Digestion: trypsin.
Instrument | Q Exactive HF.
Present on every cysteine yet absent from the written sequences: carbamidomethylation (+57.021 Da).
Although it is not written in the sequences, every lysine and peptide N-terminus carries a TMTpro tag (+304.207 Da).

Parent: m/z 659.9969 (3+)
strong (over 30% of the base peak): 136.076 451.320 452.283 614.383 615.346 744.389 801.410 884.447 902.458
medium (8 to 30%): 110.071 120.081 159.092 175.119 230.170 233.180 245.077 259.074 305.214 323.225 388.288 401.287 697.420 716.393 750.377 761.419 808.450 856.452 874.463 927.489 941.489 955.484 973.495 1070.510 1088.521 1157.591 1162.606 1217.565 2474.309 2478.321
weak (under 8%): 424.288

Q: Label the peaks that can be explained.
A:
  451.320 y1
  614.383 y2
  761.419 y3
  452.283 b1
  615.346 b2
  744.389 b3
  801.410 b4
  902.458 b5
  973.495 b6
  1088.521 b7
  1217.565 b8
  697.420 y3-CH4SO
  941.489 y5-CH4SO
  884.447 b5-H2O
  955.484 b6-H2O
  1070.510 b7-H2O
  424.288 a1
  716.393 a3
  874.463 a5
  245.077 int(DE)
  120.081 imm. F
  136.076 imm. Y
  305.214 cleaved tag

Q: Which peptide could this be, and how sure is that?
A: FYEGTADEM[Oxidation]YK (99%)

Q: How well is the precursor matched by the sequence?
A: m/z (calc) = 659.9968; error = +0.1 ppm.

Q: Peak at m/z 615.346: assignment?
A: At m/z 615.346: b2, corresponding to the first 2 residues (FY), charge 1+.

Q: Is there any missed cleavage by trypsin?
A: Zero missed sites.

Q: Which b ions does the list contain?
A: b1, b2, b3, b4, b5, b6, b7 and b8.